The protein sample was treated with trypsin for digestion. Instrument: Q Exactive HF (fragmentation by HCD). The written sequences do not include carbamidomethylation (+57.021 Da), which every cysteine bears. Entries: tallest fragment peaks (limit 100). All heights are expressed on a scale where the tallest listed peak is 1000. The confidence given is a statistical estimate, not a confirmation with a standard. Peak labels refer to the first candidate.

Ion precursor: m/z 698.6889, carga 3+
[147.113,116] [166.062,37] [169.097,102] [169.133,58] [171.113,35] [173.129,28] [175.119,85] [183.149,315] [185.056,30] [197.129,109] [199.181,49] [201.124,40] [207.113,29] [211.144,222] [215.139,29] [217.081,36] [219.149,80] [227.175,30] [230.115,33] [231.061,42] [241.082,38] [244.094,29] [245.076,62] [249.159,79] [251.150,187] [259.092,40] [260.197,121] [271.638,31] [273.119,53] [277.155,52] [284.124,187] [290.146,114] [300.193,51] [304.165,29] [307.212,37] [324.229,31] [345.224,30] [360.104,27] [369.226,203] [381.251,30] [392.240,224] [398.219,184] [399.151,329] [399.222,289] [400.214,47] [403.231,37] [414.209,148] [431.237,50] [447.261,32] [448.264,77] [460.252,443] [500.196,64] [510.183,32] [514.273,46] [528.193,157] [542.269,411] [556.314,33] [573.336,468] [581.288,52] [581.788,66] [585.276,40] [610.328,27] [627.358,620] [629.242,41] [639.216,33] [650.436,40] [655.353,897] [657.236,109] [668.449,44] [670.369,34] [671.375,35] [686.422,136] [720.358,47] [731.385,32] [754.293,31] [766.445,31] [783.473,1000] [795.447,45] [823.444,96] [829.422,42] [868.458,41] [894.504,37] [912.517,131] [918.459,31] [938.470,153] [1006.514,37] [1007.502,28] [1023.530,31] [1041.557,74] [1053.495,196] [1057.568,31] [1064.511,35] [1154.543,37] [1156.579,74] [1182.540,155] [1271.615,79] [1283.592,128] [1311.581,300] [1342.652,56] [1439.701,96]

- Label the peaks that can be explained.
  290.146,y2
403.231,y3
460.252,y4
573.336,y5
686.422,y6
783.473,y7
392.240,y7^2+
912.517,y8
1041.557,y9
1156.579,y10
1271.615,y11
1342.652,y12
1439.701,y13
720.358,y13^2+
414.209,b4
542.269,b5
271.638,b5^2+
655.353,b6
823.444,b8
938.470,b9
1053.495,b10
1182.540,b11
1311.581,b12
273.119,y2-NH3
556.314,y5-NH3
766.445,y7-NH3
894.504,y8-H2O
514.273,a5
627.358,a6
795.447,a8
1154.543,a11
1283.592,a12
169.097,internal-PA
171.113,internal-IG
183.149,internal-IP-CO
199.181,internal-II-CO
211.144,internal-IP
217.081,internal-DE-CO
227.175,internal-II
231.061,internal-DD
241.082,internal-EE-H2O
245.076,internal-DE
259.092,internal-EE
284.124,internal-PAD
324.229,internal-PII
360.104,internal-DDE
381.251,internal-PIIG
399.151,internal-PADD
528.193,internal-PADDE
650.436,internal-PIIGIR
657.236,internal-PADDEE

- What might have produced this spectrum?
  RGAEQIPADDEEPIIGIRD, 99%

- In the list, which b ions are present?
  b4, b5, b6, b8, b9, b10, b11 and b12.

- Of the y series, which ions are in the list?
  y2, y3, y4, y5, y6, y7, y8, y9, y10, y11, y12 and y13.